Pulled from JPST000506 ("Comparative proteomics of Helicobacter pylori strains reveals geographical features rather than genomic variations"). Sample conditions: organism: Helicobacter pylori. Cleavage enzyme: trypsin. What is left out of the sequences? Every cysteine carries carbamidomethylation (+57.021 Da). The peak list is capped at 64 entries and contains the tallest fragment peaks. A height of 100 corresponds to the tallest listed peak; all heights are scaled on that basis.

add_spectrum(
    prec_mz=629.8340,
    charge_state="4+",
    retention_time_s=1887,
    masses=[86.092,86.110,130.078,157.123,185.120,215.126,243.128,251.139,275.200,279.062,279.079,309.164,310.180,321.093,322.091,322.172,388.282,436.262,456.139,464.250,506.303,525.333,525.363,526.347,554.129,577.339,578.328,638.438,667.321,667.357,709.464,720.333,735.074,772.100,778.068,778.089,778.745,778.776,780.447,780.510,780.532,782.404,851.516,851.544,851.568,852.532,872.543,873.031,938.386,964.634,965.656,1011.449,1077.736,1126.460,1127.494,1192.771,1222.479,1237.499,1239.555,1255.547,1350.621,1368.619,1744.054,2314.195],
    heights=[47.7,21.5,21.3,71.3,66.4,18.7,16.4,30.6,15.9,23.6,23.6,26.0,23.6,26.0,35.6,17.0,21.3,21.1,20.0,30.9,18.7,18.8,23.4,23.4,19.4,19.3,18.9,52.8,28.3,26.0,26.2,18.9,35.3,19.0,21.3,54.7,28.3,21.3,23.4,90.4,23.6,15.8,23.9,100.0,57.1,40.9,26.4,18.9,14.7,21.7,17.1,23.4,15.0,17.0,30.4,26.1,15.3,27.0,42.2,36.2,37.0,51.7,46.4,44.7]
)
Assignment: ALEDNDDPNRIADLIAAALHLKK
Match confidence: high, 90%
PTMs: none
Calculated mass: 2515.3395 Da
Precursor error: -12.9 ppm
From protein: Lon protease (lon, P55995)
Organism: Helicobacter pylori
Fragment annotation: 638.438 y5 | 667.357 internal PNRIAD | 709.464 y6 | 720.333 b13^2+ | 735.074 y20^3+ | 778.089 y21^3+ | 780.510 y7 | 851.544 y8 | 872.543 y16^2+ | 964.634 y9 | 1077.736 y10 | 1744.054 y16 | 2314.195 y21-18